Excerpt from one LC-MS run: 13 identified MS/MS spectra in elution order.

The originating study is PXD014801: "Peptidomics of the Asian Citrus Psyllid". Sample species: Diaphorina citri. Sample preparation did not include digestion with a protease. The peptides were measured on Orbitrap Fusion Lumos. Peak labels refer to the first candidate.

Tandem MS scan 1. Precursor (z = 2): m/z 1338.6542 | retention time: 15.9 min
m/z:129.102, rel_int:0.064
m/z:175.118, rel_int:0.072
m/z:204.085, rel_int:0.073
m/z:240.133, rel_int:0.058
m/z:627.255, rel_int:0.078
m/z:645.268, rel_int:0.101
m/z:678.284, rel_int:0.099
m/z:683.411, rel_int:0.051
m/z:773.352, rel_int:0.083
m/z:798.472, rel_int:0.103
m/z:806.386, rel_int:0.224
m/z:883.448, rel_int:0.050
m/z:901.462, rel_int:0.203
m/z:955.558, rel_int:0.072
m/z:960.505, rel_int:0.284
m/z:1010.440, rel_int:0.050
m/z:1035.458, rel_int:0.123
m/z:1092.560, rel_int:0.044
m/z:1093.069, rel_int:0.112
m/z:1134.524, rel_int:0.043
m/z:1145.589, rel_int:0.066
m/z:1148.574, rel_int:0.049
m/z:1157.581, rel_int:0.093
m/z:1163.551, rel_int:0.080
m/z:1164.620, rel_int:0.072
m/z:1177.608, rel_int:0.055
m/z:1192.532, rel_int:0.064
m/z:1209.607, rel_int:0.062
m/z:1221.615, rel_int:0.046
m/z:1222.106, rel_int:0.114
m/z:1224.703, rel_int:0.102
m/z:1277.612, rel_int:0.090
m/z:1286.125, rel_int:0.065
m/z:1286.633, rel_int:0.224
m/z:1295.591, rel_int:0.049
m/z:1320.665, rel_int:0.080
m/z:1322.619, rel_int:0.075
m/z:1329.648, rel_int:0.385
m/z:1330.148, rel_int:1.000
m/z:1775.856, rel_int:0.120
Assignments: y6 (678.284), y7 (806.386), y10 (1035.458), y11 (1134.524), y16 (1775.856), y21 2+ (1209.607), b5 (645.268), b7 (901.462), b19 2+ (1092.560), b21 2+ (1221.615), b22 2+ (1286.125), b5-H2O (627.255), b7-H2O (883.448), b20-NH3 2+ (1148.574), b22-NH3 2+ (1277.612), prec-H2O 2+ (1329.648), prec-NH3 2+ (1330.148), b19 2+ isotope (1093.069), b21 2+ isotope (1222.106)
Suggested sequence: EEEKEKKPEWTKVGGDKGKEEES, 90%
Cleavages seen: 10 of 22
Neutral mass: 2675.294 Da

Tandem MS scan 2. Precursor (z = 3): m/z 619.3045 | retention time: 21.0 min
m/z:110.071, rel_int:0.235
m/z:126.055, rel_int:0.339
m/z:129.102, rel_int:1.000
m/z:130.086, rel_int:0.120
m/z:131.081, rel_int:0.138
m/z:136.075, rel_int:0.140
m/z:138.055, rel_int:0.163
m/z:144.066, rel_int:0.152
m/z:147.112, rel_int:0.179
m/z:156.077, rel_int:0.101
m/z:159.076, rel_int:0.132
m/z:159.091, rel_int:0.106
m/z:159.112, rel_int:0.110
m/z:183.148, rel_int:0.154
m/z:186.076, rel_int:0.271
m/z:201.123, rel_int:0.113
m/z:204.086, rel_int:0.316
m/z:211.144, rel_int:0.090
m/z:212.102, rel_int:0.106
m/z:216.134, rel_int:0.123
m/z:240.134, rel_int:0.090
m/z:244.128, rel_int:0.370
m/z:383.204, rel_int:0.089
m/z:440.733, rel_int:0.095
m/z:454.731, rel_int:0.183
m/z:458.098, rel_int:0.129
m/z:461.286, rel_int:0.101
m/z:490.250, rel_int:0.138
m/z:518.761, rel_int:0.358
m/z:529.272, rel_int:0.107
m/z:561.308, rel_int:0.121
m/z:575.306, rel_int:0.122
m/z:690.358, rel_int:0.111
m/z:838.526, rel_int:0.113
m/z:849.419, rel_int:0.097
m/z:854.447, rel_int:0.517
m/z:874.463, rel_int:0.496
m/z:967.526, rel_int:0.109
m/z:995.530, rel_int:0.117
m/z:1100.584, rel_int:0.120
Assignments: y1 (147.112), y3 (461.286), y5 (690.358), y13 2+ (849.419), b2 (159.076), y1-H2O (129.102), y1-NH3 (130.086), b3-H2O (212.102), a2 (131.081), imm(Y) (136.075), imm(W) (159.091)
Suggested sequence: GTASKWDYEKNDWKK, 90%
Cleavages seen: 4 of 14
Neutral mass: 1854.892 Da

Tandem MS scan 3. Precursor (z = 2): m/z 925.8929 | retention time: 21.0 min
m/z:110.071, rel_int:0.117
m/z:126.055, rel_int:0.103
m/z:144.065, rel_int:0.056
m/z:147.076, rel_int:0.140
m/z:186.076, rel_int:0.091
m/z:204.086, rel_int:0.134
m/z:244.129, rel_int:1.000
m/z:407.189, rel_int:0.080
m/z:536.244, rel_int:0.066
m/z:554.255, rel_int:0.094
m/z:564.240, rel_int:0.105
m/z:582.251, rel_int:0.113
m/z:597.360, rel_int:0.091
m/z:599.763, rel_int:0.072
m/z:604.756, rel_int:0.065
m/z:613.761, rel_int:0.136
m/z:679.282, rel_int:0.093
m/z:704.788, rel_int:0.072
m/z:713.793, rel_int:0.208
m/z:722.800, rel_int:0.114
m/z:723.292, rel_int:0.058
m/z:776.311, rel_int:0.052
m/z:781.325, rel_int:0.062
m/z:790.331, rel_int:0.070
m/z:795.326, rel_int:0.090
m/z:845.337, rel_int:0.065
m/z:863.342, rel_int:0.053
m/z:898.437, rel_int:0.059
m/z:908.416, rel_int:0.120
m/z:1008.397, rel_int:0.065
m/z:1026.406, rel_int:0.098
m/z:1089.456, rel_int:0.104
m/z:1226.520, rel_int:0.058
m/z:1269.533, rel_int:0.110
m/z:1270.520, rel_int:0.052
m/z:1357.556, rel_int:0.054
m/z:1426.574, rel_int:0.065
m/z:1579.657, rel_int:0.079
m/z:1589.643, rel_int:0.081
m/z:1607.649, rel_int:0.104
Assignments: y1 (147.076), y2 (244.129), y3 (407.189), y11 (1269.533), b5 (582.251), b10 (1089.456), b11 (1226.520), b11 2+ (613.761), b12 (1357.556), b12 2+ (679.282), b13 2+ (722.800), b14 (1607.649), b5-H2O (564.240), b11-H2O 2+ (604.756), b13-H2O (1426.574), b13-H2O 2+ (713.793), b14-H2O (1589.643), b14-H2O 2+ (795.326), a5 (554.255), a14 (1579.657), imm(H) (110.071)
Suggested sequence: EDLSHPSHADHMSYPQ, 90%
Cleavages seen: 7 of 15
Neutral mass: 1849.771 Da

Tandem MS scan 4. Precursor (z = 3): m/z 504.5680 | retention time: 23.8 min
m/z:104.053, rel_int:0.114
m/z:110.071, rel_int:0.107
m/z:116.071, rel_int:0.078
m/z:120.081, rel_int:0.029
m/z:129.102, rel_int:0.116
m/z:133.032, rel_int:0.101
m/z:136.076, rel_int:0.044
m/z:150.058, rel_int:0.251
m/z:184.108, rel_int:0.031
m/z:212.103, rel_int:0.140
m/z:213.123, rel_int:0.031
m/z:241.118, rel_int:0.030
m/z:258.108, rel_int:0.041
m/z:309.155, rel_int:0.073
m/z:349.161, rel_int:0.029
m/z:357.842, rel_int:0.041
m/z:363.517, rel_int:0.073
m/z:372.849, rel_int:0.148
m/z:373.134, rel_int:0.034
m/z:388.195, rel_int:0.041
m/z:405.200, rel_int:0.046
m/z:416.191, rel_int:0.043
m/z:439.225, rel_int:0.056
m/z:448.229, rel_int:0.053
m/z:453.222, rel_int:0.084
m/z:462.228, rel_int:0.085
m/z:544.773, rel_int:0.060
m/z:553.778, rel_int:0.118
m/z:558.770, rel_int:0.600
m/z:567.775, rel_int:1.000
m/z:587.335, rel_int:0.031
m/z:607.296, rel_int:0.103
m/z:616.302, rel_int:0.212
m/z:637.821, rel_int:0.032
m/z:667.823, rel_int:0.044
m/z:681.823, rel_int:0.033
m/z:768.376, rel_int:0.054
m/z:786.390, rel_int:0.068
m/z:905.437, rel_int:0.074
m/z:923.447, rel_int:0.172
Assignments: y1 (150.058), b6 (786.390), b7 (923.447), b7 2+ (462.228), b9 2+ (567.775), b10 2+ (616.302), b11 2+ (681.823), b6-H2O (768.376), b7-H2O (905.437), b7-H2O 2+ (453.222), b9-H2O 2+ (558.770), b10-H2O 2+ (607.296), internal-PN-CO (184.108), internal-PN (212.103), internal-PNP (309.155), internal-HPN (349.161), imm(M) (104.053), imm(H) (110.071), imm(Y) (136.076)
Suggested sequence: ESYLRHHPNPMM, 90%
Cleavages seen: 5 of 11
Neutral mass: 1510.682 Da

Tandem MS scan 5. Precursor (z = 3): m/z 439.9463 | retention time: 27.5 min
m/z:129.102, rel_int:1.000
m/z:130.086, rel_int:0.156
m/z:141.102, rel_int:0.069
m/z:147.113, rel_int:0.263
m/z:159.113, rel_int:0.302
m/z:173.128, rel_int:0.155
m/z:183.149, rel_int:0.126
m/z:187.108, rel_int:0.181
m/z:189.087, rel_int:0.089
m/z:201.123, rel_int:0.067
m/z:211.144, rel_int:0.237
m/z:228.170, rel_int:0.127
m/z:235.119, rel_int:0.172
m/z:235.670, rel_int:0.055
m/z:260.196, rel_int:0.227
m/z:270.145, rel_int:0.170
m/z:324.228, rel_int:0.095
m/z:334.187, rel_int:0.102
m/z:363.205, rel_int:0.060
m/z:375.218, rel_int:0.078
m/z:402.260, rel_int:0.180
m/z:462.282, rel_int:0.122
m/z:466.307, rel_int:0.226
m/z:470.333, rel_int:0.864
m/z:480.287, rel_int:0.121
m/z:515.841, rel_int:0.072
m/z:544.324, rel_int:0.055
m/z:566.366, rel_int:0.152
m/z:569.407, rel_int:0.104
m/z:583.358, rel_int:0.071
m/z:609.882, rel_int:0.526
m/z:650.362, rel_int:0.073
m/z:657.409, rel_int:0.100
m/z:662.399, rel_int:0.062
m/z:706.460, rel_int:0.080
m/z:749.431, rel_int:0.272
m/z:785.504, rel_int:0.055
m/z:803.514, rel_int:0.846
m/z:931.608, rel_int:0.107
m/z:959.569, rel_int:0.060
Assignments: y1 (147.113), y2 (260.196), y4 (470.333), y4 2+ (235.670), y5 (569.407), y6 (706.460), y7 (803.514), y7 2+ (402.260), y8 (931.608), y8 2+ (466.307), y9 2+ (515.841), y10 2+ (566.366), y11 2+ (609.882), b2 (187.108), b7 (749.431), b7 2+ (375.218), y1-H2O (129.102), y1-NH3 (130.086), b3-H2O (270.145), a2 (159.113), internal-TV-CO (173.128), internal-PL-CO (183.149), internal-ST (189.087), internal-TV (201.123), internal-PL (211.144), internal-VK (228.170), internal-PH (235.119), internal-PLI (324.228), internal-PHV (334.187), internal-VKPH (462.282), internal-PHVPL (544.324), internal-PHVPLI (657.409)
Suggested sequence: VSTVKPHVPLIK, 99%
Cleavages seen: 10 of 11
Neutral mass: 1316.817 Da

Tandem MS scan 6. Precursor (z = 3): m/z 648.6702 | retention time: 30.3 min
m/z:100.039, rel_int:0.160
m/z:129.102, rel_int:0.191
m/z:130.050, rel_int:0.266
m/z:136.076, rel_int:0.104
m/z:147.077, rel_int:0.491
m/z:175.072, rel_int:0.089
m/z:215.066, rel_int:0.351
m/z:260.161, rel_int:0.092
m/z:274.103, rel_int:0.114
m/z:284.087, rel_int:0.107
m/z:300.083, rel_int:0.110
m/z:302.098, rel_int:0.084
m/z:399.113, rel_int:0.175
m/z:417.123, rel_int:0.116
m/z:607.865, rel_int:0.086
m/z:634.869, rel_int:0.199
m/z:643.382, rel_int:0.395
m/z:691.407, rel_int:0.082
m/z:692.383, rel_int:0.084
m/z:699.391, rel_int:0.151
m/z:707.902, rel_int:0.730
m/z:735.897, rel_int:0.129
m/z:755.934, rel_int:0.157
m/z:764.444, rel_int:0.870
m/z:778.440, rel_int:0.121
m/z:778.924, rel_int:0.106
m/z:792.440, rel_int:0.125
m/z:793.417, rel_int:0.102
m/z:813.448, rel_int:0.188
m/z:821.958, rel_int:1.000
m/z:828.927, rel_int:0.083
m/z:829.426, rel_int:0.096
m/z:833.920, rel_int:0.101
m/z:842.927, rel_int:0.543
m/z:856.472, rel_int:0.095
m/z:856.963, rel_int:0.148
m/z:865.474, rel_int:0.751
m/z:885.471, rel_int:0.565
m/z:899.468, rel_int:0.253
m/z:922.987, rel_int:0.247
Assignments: y1 (147.077), y2 (260.161), y10 2+ (607.865), y11 2+ (643.382), y12 2+ (707.902), y13 2+ (764.444), y14 2+ (821.958), y15 2+ (865.474), y16 2+ (922.987), b1 (100.039), b2 (215.066), b3 (302.098), b4 (417.123), b15 2+ (842.927), b16 2+ (899.468), y1-NH3 (130.050), y11-NH3 2+ (634.869), y12-NH3 2+ (699.391), y13-NH3 2+ (755.934), y14-NH3 2+ (813.448), y15-H2O 2+ (856.472), y15-NH3 2+ (856.963), b3-H2O (284.087), b4-H2O (399.113), b15-H2O 2+ (833.920), a3 (274.103)
Suggested sequence: (ac)-GDSDLEAIRAKRMAQIQ, 99%
Cleavages seen: 9 of 16
Neutral mass: 1942.989 Da

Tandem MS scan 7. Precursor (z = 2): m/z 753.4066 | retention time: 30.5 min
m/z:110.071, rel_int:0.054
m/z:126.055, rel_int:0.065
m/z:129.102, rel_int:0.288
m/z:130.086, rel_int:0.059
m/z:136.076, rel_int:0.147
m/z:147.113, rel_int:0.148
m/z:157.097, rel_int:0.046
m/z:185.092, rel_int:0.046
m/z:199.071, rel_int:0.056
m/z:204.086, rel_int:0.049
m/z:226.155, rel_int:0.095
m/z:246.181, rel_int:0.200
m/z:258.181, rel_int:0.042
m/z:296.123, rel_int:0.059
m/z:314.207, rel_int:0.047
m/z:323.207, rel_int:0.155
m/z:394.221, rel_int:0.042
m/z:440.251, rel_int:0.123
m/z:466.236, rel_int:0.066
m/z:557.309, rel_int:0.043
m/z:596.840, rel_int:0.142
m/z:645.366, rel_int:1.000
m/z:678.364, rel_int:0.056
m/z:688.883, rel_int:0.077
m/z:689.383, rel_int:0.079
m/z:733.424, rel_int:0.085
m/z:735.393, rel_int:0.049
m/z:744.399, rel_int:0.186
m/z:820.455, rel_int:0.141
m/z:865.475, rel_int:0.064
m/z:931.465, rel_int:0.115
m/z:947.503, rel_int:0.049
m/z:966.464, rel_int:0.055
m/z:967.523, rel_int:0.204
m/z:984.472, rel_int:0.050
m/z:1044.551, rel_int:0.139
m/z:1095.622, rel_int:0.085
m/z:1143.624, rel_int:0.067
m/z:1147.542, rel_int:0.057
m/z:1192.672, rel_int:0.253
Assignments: y1 (147.113), y2 (246.181), y6 (733.424), y7 (820.455), y8 (967.523), y9 (1095.622), y10 (1192.672), y10 2+ (596.840), y11 2+ (645.366), y12 2+ (688.883), b9 (984.472), b10 (1147.542), y1-H2O (129.102), y1-NH3 (130.086), b2-H2O (199.071), b3-H2O (296.123), b9-H2O (966.464), prec-H2O 2+ (744.399), internal-SP-CO (157.097), internal-SP (185.092), internal-PK (226.155), internal-PPK (323.207), internal-PPKFS (557.309), imm(Y) (136.076), y12 2+ isotope (689.383)
Suggested sequence: ESPPKFSPNYIVK, 99%
Cleavages seen: 11 of 12
Neutral mass: 1504.799 Da

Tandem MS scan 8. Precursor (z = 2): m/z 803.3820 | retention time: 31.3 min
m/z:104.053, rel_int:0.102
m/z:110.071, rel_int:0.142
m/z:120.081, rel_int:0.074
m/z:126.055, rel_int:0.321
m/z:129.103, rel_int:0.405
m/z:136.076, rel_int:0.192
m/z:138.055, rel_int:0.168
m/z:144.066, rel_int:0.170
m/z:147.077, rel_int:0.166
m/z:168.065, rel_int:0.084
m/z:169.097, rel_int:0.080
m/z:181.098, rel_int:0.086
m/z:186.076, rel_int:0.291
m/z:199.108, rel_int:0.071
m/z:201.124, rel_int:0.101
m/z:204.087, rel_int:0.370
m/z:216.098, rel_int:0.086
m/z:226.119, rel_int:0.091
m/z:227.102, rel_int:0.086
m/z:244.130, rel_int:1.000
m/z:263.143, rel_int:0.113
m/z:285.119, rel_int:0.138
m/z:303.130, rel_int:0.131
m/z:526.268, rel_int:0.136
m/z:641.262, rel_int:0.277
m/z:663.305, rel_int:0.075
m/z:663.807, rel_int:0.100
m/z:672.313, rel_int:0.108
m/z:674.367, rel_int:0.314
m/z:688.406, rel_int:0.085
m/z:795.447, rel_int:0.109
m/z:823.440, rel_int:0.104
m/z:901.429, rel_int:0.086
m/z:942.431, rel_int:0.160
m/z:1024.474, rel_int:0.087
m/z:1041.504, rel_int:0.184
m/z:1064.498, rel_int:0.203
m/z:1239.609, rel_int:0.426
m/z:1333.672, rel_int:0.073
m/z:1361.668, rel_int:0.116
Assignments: y2 (263.143), b2 (244.130), b8 (942.431), b9 (1041.504), b12 2+ (672.313), b2-H2O (226.119), b2-NH3 (227.102), b9-NH3 (1024.474), b12-H2O 2+ (663.305), b12-NH3 2+ (663.807), internal-SNT-H2O (285.119), internal-SNT (303.130), imm(M) (104.053)
Suggested sequence: DKNNEQNVVSNTML, 90%
Cleavages seen: 4 of 13
Neutral mass: 1604.749 Da

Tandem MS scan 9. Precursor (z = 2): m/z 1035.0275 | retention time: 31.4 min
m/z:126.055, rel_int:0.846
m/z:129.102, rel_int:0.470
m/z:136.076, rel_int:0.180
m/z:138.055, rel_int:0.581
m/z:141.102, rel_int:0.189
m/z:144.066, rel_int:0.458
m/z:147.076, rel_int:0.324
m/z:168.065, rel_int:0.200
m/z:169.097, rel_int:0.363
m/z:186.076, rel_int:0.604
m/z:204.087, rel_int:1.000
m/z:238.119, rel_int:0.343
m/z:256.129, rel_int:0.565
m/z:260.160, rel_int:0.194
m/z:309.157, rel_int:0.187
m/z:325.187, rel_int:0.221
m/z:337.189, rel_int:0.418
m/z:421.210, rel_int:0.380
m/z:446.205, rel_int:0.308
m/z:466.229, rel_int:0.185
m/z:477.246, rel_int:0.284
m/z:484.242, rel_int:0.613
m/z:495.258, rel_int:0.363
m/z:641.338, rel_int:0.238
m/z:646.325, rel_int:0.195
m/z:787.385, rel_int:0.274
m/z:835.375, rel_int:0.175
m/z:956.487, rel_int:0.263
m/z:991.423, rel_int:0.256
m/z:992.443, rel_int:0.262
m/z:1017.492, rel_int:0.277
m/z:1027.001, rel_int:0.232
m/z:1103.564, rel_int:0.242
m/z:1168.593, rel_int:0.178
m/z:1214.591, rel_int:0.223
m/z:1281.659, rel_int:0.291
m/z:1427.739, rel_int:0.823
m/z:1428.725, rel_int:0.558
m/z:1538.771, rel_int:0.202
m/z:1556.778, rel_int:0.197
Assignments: y1 (147.076), y2 (260.160), y7 (787.385), y10 (1103.564), y13 (1427.739), y14 (1556.778), b3 (256.129), y11-NH3 (1214.591), y14-H2O (1538.771), b3-H2O (238.119), b4-H2O (309.157), b6-H2O (495.258), internal-PVQ (325.187), internal-PASVE (484.242)
Suggested sequence: SAPASVEPVQTSKPSDDLLQ, 90%
Cleavages seen: 7 of 19
Neutral mass: 2068.040 Da

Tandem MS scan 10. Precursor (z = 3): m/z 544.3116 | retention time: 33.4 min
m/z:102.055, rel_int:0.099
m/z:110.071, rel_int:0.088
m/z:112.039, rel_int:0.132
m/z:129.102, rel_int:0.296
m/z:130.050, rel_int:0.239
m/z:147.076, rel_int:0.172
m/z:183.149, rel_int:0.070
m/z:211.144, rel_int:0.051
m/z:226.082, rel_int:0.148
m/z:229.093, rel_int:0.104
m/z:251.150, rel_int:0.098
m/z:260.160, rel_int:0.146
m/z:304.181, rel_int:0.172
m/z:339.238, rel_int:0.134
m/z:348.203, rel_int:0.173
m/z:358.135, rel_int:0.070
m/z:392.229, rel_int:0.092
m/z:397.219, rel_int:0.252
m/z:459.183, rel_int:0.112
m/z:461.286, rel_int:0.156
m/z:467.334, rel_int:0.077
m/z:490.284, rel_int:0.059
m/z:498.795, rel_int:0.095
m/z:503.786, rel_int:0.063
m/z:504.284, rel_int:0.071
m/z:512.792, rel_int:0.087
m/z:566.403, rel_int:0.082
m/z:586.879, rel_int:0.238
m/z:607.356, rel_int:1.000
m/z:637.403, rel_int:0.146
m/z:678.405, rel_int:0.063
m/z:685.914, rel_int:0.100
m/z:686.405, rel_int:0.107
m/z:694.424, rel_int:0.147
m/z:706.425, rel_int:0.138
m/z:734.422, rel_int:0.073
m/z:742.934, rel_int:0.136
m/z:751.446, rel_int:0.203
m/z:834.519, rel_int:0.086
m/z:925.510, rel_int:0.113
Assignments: y1 (147.076), y2 (260.160), y3 (397.219), y5 (607.356), y5 2+ (304.181), y6 (706.425), y7 (834.519), y10 2+ (586.879), y11 2+ (637.403), y12 2+ (694.424), y13 2+ (751.446), b1 (130.050), b3 (358.135), b4 (459.183), b8 (925.510), b9 2+ (512.792), b13 2+ (742.934), y12-NH3 2+ (685.914), b2-H2O (226.082), b9-H2O 2+ (503.786), b9-NH3 2+ (504.284), b13-NH3 2+ (734.422), a1 (102.055), internal-PL-CO (183.149), internal-PL (211.144), internal-NN (229.093), internal-IH (251.150), internal-PLK (339.238), internal-PIH (348.203), internal-PIHL (461.286), internal-PLKK (467.334), internal-PLKKV (566.403), imm(H) (110.071)
Suggested sequence: (ac)-SNNTPLKKVPIHLQ, 99%
Cleavages seen: 10 of 13
Neutral mass: 1629.913 Da

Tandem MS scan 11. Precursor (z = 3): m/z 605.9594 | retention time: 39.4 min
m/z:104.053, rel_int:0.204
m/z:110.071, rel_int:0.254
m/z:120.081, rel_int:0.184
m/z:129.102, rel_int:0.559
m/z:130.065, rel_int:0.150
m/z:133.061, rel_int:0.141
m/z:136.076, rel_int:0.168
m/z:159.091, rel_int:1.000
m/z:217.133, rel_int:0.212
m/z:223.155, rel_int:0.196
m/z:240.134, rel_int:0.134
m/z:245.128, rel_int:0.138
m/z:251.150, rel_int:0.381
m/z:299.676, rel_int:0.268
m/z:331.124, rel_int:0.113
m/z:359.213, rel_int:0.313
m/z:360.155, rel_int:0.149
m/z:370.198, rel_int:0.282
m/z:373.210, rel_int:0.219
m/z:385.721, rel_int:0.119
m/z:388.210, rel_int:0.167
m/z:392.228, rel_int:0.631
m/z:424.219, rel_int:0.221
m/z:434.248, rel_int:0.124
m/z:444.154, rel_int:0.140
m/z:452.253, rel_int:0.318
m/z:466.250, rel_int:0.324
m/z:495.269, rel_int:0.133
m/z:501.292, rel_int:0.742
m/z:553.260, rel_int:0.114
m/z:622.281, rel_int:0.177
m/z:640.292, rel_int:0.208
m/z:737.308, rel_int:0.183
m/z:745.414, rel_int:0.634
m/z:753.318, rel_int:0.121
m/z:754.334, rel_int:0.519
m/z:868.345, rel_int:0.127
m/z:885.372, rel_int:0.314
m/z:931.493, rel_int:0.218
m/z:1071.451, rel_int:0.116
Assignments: y1 (133.061), y3 (424.219), y4 (553.260), y5 (640.292), y6 (754.334), y7 (885.372), y8 (1071.451), b2 (251.150), b3 (388.210), b4 (501.292), b5 2+ (299.676), b6 (745.414), b6 2+ (373.210), b7 (931.493), b7 2+ (466.250), y5-H2O (622.281), y6-NH3 (737.308), y7-NH3 (868.345), b3-H2O (370.198), a2 (223.155), internal-PF-CO (217.133), internal-PF (245.128), internal-NSE (331.124), internal-HLPF (495.269), imm(M) (104.053), imm(H) (110.071), imm(F) (120.081), imm(Y) (136.076), imm(W) (159.091)
Suggested sequence: HIHLPFWMNSEKYN, 99%
Cleavages seen: 11 of 13
Neutral mass: 1814.856 Da

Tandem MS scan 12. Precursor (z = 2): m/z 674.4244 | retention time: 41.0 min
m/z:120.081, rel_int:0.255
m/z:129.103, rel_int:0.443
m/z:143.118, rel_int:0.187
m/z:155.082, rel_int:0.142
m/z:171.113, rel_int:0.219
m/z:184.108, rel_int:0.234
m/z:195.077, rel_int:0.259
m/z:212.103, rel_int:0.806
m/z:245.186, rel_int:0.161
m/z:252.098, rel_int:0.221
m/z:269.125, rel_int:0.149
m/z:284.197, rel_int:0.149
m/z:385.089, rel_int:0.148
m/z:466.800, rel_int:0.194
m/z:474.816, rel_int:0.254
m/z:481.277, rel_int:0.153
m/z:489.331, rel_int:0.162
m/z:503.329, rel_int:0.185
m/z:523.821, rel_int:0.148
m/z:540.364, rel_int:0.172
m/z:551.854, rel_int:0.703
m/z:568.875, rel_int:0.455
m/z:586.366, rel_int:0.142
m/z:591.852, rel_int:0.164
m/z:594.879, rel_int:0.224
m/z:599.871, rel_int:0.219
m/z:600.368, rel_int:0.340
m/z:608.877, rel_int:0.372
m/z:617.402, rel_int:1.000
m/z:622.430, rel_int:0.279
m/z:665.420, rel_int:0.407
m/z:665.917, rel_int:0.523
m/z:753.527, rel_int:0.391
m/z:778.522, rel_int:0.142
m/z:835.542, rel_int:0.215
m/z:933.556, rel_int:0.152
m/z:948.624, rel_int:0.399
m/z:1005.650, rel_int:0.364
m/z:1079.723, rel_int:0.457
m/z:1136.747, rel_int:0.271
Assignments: y2 (245.186), y7 (753.527), y10 (1079.723), y10 2+ (540.364), y11 (1136.747), y11 2+ (568.875), y12 2+ (617.402), b2 (212.103), b3 (269.125), b9 (933.556), b10 2+ (523.821), b12 2+ (608.877), y3-H2O (284.197), b2-NH3 (195.077), b3-NH3 (252.098), b12-H2O 2+ (599.871), b12-NH3 2+ (600.368), a2 (184.108), prec-H2O 2+ (665.420), prec-NH3 2+ (665.917), internal-LG-CO (143.118), internal-PG (155.082), internal-LG (171.113), internal-PGPTK (481.277), internal-PKLLGI (622.430)
Suggested sequence: NPGPTKPKLLGIL, 99%
Cleavages seen: 8 of 12
Neutral mass: 1346.834 Da

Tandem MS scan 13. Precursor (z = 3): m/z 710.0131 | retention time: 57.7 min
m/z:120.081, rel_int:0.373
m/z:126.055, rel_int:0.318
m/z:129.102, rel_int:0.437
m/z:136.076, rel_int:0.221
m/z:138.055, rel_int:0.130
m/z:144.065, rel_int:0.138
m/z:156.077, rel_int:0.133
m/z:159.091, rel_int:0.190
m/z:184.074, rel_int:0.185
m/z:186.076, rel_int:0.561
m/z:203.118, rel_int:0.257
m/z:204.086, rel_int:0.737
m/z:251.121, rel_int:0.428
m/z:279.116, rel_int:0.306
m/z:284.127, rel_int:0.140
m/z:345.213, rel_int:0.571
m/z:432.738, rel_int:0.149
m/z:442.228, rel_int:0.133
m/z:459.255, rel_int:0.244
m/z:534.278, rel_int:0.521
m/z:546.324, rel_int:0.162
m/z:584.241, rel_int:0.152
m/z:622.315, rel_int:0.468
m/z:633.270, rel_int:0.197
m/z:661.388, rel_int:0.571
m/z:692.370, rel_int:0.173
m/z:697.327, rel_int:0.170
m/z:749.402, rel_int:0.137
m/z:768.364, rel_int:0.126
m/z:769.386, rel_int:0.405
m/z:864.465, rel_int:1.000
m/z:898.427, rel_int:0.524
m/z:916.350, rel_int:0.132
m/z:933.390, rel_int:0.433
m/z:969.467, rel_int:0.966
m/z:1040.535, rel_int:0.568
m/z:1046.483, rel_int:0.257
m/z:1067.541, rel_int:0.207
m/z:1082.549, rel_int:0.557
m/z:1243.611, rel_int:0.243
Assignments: y3 (345.213), y4 (459.255), y5 (622.315), y6 (769.386), y7 (898.427), y8 (969.467), y9 (1082.549), b2 (279.116), b6 (633.270), b8 (933.390), b9 (1046.483), y1-H2O (129.102), y4-NH3 (442.228), a2 (251.121), internal-PDAWN (584.241), internal-PDAWNI (697.327), imm(F) (120.081), imm(Y) (136.076), imm(W) (159.091)
Suggested sequence: FMAPDAWNILAEFYNPTK, 99%
Cleavages seen: 10 of 17
Neutral mass: 2127.017 Da